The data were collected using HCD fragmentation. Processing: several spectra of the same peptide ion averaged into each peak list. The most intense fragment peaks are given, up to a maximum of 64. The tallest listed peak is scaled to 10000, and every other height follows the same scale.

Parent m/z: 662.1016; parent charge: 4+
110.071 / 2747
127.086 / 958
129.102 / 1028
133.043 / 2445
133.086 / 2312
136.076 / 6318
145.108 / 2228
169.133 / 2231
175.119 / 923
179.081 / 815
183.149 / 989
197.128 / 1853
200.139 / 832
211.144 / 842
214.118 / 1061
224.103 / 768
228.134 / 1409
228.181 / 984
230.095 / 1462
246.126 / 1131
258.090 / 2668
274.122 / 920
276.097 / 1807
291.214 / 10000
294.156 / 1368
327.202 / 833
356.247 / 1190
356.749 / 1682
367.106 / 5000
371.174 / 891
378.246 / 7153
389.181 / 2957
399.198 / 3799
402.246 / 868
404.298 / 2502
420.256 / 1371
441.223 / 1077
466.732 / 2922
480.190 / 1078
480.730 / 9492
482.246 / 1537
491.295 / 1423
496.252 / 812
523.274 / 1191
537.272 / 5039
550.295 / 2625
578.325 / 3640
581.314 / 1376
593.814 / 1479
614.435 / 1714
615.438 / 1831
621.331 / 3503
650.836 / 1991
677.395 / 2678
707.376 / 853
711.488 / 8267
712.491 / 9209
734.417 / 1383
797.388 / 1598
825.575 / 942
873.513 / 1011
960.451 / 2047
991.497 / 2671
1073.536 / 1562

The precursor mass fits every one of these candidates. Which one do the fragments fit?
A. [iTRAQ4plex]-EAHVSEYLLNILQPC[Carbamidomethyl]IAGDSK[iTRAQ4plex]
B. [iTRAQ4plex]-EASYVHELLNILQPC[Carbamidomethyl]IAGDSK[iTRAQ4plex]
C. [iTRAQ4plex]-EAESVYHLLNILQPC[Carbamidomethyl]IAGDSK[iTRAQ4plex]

A
b and y ion matches: 18 for A, 14 for B and 14 for C.

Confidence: 99%
What each peak is:
  110.071 H immonium
  133.043 C(cam) immonium
  136.076 Y immonium
  145.108 cleaved tag
  200.139 int LN-28
  228.134 int LN
  230.095 int PC[Carbamidomethyl]-28
  246.126 int C[Carbamidomethyl]I-28
  258.090 int PC[Carbamidomethyl]
  274.122 int C[Carbamidomethyl]I
  291.214 y1
  371.174 int PC[Carbamidomethyl]I
  378.246 y2
  399.198 b6^2
  480.730 b7^2
  482.246 b3
  496.252 y8^2
  537.272 b8^2
  550.295 y4
  581.314 b4
  593.814 b9^2
  621.331 y5
  650.836 b10^2
  707.376 b11^2
  734.417 y6
  797.388 b6
  960.451 b7
  991.497 y8
  1073.536 b8